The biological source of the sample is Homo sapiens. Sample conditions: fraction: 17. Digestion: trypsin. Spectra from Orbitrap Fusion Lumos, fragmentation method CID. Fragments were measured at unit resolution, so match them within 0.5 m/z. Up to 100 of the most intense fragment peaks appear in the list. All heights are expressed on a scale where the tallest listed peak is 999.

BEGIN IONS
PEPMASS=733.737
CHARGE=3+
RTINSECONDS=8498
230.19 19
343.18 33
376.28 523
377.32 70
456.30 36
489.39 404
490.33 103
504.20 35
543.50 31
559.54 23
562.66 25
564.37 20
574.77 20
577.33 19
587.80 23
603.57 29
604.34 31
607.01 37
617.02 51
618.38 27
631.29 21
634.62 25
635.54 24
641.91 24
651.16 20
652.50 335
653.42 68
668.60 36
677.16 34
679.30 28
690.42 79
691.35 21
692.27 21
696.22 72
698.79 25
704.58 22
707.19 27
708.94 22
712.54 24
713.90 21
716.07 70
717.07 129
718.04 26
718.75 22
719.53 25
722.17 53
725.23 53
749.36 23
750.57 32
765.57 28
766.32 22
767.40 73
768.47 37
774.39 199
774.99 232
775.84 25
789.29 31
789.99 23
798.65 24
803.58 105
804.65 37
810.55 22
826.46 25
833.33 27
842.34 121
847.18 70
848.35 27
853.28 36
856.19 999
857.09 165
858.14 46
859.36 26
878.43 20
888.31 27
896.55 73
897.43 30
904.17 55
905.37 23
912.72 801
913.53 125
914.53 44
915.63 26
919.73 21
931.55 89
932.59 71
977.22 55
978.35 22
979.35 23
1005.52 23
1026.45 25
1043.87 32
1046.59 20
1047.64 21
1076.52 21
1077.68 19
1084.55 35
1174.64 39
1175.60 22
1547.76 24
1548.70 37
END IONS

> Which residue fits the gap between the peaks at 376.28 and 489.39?
The gap equals 113.11 and corresponds to leucine or isoleucine (L/I), which has a residue mass of 113.08.

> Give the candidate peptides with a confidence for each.
(tmt)-ILSFIQDQEEDYLK(tmt), very high, 99%

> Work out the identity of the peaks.
376.28 (y1) | 489.39 (y2) | 767.40 (y4) | 896.55 (y5) | 343.18 (b1) | 456.30 (b2) | 543.50 (b3) | 690.42 (b4) | 803.58 (b5) | 931.55 (b6) | 1046.59 (b7) | 1174.64 (b8) | 717.07 (b10 2+) | 1547.76 (b11) | 774.39 (b11 2+) | 856.19 (b12 2+) | 912.72 (b13 2+) | 652.50 (y3 or b9 2+) | 377.32 (y1 isotope) | 490.33 (y2 isotope) | 691.35 (b4 isotope) | 768.47 (y4 isotope) | 804.65 (b5 isotope) | 897.43 (y5 isotope) | 1175.60 (b8 isotope)

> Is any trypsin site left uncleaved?
No, none.

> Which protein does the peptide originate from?
Condensin-2 complex subunit G2 (NCAPG2, Q86XI2), residues 858 to 871.

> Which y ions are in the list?
y1, y2, y4 and y5.